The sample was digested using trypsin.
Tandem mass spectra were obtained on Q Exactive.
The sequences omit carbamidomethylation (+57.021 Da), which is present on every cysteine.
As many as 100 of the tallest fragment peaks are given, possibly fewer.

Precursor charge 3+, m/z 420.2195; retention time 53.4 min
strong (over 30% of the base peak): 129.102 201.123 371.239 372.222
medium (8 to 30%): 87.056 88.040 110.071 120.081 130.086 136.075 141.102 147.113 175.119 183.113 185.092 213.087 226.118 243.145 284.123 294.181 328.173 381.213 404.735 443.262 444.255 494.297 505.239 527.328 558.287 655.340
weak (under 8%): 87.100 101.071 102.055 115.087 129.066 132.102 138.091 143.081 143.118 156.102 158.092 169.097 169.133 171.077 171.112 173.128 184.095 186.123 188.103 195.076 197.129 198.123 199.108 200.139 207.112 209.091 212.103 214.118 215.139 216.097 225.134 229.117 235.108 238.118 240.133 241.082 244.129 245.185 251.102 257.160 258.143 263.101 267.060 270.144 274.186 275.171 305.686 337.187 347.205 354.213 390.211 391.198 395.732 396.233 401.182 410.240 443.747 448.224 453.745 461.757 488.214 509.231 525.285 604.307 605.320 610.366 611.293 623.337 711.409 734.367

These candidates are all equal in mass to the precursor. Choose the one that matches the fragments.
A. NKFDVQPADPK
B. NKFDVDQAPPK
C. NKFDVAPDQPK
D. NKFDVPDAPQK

NKFDVPDAPQK, listed as D. Matched b and y ion counts: 7 for A, 8 for B, 9 for C and 12 for D.

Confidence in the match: 99%
Peaks accounted for: 87.056 (a1), 88.040 (immonium D), 101.071 (immonium Q), 120.081 (immonium F), 129.102 (y1-18), 130.086 (y1-17), 138.091 (y2^2), 147.113 (y1), 225.134 (b2-18), 226.118 (b2-17), 243.145 (b2), 257.160 (y2-18), 258.143 (y2-17), 275.171 (y2), 284.123 (PDA internal), 328.173 (y6^2), 354.213 (y3-18), 372.222 (y3), 390.211 (b3), 391.198 (KFD internal), 443.262 (y4), 488.214 (b4-17), 505.239 (b4), 509.231 (PDAPQ internal), 558.287 (y5), 604.307 (b5), 655.340 (y6)